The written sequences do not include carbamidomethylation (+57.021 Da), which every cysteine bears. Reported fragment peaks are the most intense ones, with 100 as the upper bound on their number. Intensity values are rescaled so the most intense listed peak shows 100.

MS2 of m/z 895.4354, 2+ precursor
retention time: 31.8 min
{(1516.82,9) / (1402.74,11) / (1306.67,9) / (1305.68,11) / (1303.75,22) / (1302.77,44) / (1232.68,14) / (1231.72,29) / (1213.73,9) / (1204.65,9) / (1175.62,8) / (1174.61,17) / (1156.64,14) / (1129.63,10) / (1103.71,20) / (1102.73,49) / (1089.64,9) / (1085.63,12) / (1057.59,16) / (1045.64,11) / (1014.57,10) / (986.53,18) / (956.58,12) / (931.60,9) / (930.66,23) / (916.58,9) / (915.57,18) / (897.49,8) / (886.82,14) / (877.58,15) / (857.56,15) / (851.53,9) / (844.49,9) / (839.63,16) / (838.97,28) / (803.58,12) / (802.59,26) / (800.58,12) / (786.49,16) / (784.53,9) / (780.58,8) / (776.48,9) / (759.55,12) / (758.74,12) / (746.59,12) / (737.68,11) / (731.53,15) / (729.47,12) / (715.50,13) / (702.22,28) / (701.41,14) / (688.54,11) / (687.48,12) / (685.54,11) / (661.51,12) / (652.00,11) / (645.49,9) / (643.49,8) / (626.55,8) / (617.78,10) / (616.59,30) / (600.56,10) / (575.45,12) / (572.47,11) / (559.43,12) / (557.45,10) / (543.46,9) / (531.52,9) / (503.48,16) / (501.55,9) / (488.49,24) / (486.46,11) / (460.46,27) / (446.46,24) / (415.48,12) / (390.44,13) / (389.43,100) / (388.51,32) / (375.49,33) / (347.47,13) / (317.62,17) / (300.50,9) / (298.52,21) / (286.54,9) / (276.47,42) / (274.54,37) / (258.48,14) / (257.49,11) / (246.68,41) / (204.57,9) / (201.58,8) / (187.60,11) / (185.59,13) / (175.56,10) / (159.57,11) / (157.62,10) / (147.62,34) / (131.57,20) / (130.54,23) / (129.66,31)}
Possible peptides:
* ICDVAEGDKADIDAAVK	very strong
Modifications: only the fixed ones
Molecular formula: C74H124N20O29S
Theoretical neutral mass: 1788.8564 Da
Mass error: -0.1 ppm
Matched intensity: 41%
Cleavages seen: 12 of 16
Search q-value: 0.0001
Protein: Aldehyde dehydrogenase domain-containing protein (A0A913Y784)
Taxon: Exaiptasia diaphana
Order not fixed by the main ion series: I1-C2, A14-K17
Explained peaks:
- 274.54: b2
- 388.51: y4
- 389.43: b3
- 390.44: b3 isotope
- 460.46: a4
- 488.49: b4
- 503.48: y5
- 531.52: a5
- 559.43: b5
- 616.59: y6
- 617.78: y6 isotope
- 652.00: y13^2
- 731.53: y7
- 802.59: y8
- 803.58: y8 isotope
- 886.82: precursor-H2O^2
- 930.66: y9
- 931.60: y9 isotope
- 1045.64: y10
- 1102.73: y11
- 1103.71: y11 isotope
- 1156.64: b11-H2O
- 1174.61: b11
- 1175.62: b11 isotope
- 1213.73: y12-H2O
- 1231.72: y12
- 1232.68: y12 isotope
- 1302.77: y13
- 1303.75: y13 isotope
- 1402.74: b13
- 1516.82: y15

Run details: Sample organism: Exaiptasia diaphana. Recorded for this sample: material: host tissue fraction (symbionts removed). Peptides were produced with trypsin as the protease. Spectra were recorded on Orbitrap Fusion Lumos using HCD fragmentation. Low-resolution MS/MS; allow 0.5 m/z on fragment masses.